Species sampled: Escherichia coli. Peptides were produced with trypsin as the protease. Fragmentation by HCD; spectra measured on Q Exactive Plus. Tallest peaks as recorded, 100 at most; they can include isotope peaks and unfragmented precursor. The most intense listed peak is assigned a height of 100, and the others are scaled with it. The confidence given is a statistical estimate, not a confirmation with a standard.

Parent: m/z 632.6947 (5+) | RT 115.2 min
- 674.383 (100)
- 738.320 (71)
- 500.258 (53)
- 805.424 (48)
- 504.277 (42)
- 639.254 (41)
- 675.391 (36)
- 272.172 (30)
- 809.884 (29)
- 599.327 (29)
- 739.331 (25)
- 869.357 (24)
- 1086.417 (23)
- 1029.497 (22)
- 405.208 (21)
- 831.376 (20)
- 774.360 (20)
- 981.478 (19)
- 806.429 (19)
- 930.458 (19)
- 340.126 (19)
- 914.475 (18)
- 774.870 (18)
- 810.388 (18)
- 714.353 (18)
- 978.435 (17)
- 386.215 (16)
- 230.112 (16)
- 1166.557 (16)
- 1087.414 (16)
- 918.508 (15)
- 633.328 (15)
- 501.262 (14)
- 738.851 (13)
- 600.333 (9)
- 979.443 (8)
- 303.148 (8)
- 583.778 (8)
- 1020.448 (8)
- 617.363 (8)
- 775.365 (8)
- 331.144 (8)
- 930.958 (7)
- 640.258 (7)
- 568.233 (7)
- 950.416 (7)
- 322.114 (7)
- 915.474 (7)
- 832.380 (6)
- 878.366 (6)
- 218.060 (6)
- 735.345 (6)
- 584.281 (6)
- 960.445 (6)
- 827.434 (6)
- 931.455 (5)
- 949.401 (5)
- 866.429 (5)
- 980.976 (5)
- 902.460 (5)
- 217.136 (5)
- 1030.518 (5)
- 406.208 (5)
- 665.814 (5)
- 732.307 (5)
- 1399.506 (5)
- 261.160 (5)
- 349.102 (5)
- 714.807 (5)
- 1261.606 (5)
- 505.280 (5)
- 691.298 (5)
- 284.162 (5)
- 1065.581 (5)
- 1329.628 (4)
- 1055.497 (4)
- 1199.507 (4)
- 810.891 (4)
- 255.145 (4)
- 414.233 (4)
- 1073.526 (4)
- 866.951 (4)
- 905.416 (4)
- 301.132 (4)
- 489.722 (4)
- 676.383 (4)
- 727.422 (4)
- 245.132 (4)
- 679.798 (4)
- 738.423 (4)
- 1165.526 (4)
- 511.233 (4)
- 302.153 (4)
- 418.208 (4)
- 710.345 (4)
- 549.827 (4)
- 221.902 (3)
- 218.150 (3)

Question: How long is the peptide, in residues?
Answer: Its length is 29 residues.

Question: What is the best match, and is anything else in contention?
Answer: DSHPMAVMC(cam)GITGALAAFYHDSLDVNNPR
Posterior probability: 0.99
Competing matches: none close

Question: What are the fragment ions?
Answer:
218.060  internal C(cam)G
230.112  internal TGA
255.145  y2-NH3
272.172  y2
301.132  internal YH
302.153  internal MAV
322.114  b3-H2O
331.144  internal C(cam)GI
340.126  b3
349.102  internal MC(cam)G
386.215  y3
500.258  y4
501.262  y4 13C
583.778  y10²⁺
584.281  y10²⁺ 13C
599.327  y5
600.333  y5 13C
639.254  b6
640.258  b6 13C
714.353  y6
714.807  b14²⁺
738.320  b7
738.851  y12²⁺
774.360  y13²⁺
809.884  y14²⁺
810.388  y14²⁺ 13C
810.891  y14²⁺ 13C2
827.434  y7
866.429  y15²⁺
869.357  b8
914.475  y8
915.474  y8 13C
930.458  y17²⁺
930.958  y17²⁺ 13C
931.455  y17²⁺ 13C2
980.976  y18²⁺
1029.497  y9
1086.417  b10
1087.414  b10 13C
1166.557  y10
1199.507  b11
1329.628  y11

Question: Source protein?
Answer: Citrate synthase (gltA, P0ABH7), residues 128 to 156.

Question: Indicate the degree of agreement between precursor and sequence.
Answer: m/z (calc) = 632.6947; error = 0.0 ppm.

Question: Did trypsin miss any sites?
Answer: None present.

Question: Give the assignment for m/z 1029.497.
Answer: That peak, m/z 1029.497, is y9: the last 9 residues (DSLDVNNPR), charge 1+.